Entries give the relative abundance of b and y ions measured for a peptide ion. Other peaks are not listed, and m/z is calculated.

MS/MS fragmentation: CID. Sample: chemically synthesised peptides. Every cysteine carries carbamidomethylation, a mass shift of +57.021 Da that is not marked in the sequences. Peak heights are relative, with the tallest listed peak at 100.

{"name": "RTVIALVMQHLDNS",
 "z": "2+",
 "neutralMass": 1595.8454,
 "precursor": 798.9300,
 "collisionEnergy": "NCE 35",
 "m_z": [357.224, 377.253, 442.773, 448.204, 470.309, 472.219, 506.802, 528.761, 541.346, 564.279, 575.332, 585.263, 620.821, 631.874, 654.430, 670.356, 689.387, 713.321, 746.409, 753.498, 844.362, 884.539, 943.430, 1012.597, 1056.514, 1127.551, 1149.656, 1240.635, 1262.740, 1377.767, 1440.752],
 "intensity": [4, 2, 6, 3, 15, 1, 2, 2, 13, 1, 65, 37, 2, 54, 46, 2, 100, 12, 71, 84, 40, 47, 22, 89, 11, 10, 25, 8, 3, 1, 1],
 "label": ["b3", "b7++", "b8++", "y4", "b4", "y8++", "b9++", "y9++", "b5", "y10++", "b10++", "y5", "y11++", "b11++", "b6", "y12++", "b12++", "y6", "b13++", "b7", "y7", "b8", "y8", "b9", "y9", "y10", "b10", "y11", "b11", "b12", "y13"]}

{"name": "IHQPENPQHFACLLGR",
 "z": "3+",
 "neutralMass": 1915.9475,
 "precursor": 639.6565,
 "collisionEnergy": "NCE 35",
 "m_z": [251.150, 379.209, 487.255, 541.262, 599.811, 605.304, 614.797, 618.339, 650.315, 656.833, 689.376, 719.347, 721.354, 730.330, 769.880, 786.872, 816.400, 833.910, 836.445, 843.414, 944.458, 973.504],
 "intensity": [24, 21, 7, 5, 8, 3, 5, 3, 1, 9, 7, 3, 2, 1, 100, 1, 2, 28, 9, 2, 2, 3],
 "label": ["b2", "b3", "y8++", "b9++", "y10++", "b5", "b10++", "y5", "b11++", "y11++", "y6", "b6", "y12++", "b12++", "y13++", "b13++", "b7", "y14++", "y7", "b14++", "b8", "y8"]}

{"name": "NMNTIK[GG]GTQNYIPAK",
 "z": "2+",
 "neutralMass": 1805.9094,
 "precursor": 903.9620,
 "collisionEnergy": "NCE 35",
 "m_z": [315.203, 360.134, 417.229, 428.287, 437.216, 461.181, 467.753, 496.264, 551.769, 574.265, 591.350, 608.791, 617.333, 673.875, 690.322, 705.393, 724.399, 746.864, 781.420, 795.391, 816.403, 830.909, 833.452, 846.941, 873.425, 934.499, 974.472, 991.521, 1102.531, 1216.574, 1233.659, 1346.743, 1379.637, 1447.790, 1492.721, 1561.833, 1660.811],
 "intensity": [80, 5, 4, 16, 2, 16, 3, 3, 2, 19, 10, 4, 4, 3, 4, 16, 9, 10, 28, 12, 28, 22, 12, 55, 33, 10, 9, 80, 6, 14, 55, 12, 13, 8, 100, 4, 4],
 "label": ["y3", "b3", "y7++", "y4", "b7++", "b4", "y8++", "y9++", "b9++", "b5", "y5", "b10++", "y10++", "y11++", "b11++", "y6", "y12++", "b12++", "y13++", "b13++", "b6", "b14++", "y7", "y14++", "b7", "y8", "b8", "y9", "b9", "b10", "y10", "y11", "b11", "y12", "b12", "y13", "b14"]}